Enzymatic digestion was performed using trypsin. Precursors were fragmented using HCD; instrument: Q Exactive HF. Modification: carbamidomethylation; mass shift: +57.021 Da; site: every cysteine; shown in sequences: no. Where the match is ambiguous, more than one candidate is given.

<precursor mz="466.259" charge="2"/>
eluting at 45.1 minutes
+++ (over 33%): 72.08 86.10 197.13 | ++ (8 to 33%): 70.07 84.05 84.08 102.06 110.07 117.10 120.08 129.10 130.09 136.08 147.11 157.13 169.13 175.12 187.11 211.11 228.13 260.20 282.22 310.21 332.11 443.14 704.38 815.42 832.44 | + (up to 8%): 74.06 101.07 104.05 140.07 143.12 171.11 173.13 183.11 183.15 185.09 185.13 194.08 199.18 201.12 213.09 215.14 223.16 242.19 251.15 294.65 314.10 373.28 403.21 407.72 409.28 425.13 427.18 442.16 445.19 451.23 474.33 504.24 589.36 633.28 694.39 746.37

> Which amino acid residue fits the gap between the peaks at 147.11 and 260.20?
The observed gap, 113.09, agrees with the residue mass of leucine or isoleucine (L/I), 113.08.

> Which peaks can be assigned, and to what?
* 72.08 = imm V
* 74.06 = imm T
* 84.05 = imm Q-NH3
* 84.08 = imm K-NH3
* 86.10 = imm L/I
* 101.07 = imm Q
* 129.10 = y1-H2O
* 130.09 = y1-NH3
* 147.11 = y1
* 211.11 = b2-NH3
* 228.13 = b2
* 242.19 = y2-H2O
* 260.20 = y2
* 314.10 = int(DDT-H2O)
* 332.11 = int(DDT)
* 373.28 = y3
* 407.72 = y7-H2O 2+
* 445.19 = int(DDTI)
* 474.33 = y4
* 589.36 = y5
* 704.38 = y6
* 815.42 = y7-NH3
* 832.44 = y7

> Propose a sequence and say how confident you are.
VQDDTILK
ID confidence: 99%